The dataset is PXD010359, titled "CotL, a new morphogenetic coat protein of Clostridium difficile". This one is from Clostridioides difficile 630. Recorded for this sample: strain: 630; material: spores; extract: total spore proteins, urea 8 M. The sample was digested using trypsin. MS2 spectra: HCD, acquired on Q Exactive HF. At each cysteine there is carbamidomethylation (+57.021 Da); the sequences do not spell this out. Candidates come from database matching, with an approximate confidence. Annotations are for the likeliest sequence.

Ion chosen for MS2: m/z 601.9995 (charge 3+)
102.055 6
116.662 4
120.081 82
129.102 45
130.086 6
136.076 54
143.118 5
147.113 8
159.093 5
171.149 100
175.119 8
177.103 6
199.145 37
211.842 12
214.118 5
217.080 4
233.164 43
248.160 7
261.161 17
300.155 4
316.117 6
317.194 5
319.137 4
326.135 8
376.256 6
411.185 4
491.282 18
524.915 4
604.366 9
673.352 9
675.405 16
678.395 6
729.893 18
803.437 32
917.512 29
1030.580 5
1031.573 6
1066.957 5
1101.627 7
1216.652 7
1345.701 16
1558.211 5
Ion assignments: y1 +K = 147.113 | y2 +T = 248.160 | y3 +K = 376.256 | y4 +D = 491.282 | y5 +I = 604.366 | y6 +A = 675.405 | y8 +NQ = 917.512 | y9 +L = 1030.580 | y10 +A = 1101.627 | y11 +D = 1216.652 | y12 +E = 1345.701 | y12++ = 673.352 | y13++ +L = 729.893 | b2 +VV = 199.145 | y1-H2O = 129.102 | y1-NH3 = 130.086 | a2 = 171.149 | int. FL-CO = 233.164 | int. FL = 261.161 | int. DAL = 300.155 | int. EDA = 316.117 | imm. E = 102.055 | imm. F = 120.081
Candidates, best first:
* VVFLEDALNQAIDKTK, 99%
Mods: none | Elemental formula: C81H134N20O26 | Theoretical neutral mass: 1802.9778 Da | Matched intensity: 73% | Bond coverage: 13 of 15 | Protein match: Arginine--tRNA ligase (argS, Q189Q7) | Precursor neutral mass: 1802.977 Da